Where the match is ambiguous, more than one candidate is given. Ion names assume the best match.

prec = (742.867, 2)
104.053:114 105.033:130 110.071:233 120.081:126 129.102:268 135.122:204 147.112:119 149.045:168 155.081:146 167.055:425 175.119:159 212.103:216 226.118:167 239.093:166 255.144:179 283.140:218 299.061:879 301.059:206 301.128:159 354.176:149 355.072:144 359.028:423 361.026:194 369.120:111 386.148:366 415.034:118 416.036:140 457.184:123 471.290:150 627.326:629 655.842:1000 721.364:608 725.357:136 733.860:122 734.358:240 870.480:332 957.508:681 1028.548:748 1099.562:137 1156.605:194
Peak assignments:
* 147.112 = y1 +K
* 471.290 = y4 +PNL
* 870.480 = y8
* 957.508 = y9 +S
* 1028.548 = y10 +A
* 1156.605 = y12 +GA
* 627.326 = y13^2+ +P
* 655.842 = y14^2+ +G
* 386.148 = b4
* 457.184 = b5 +A
* 129.102 = y1-18
* 301.128 = a3
* 733.860 = precursor-18^2+
* 734.358 = precursor-17^2+
* 155.081 = internal-GP
* 212.103 = internal-PN
* 226.118 = internal-PGA
* 283.140 = internal-GPGA
* 104.053 = imm(M)
Match: (carb)-MGPGAASGGERPNLK
Assignment confidence: 0.99
Other possibilities: none close
Mods: carbamylation on the N-terminus | Theoretical neutral mass: 1483.7202 Da | Intensity explained: 54% | Bond coverage: 9 of 14 | Neutral mass: 1483.719 Da | Residues the ladder does not order: G8-R11, P12-L14

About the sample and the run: The sample was obtained from Homo sapiens. Peptides were produced with trypsin as the protease. Ion dissociation was performed by HCD.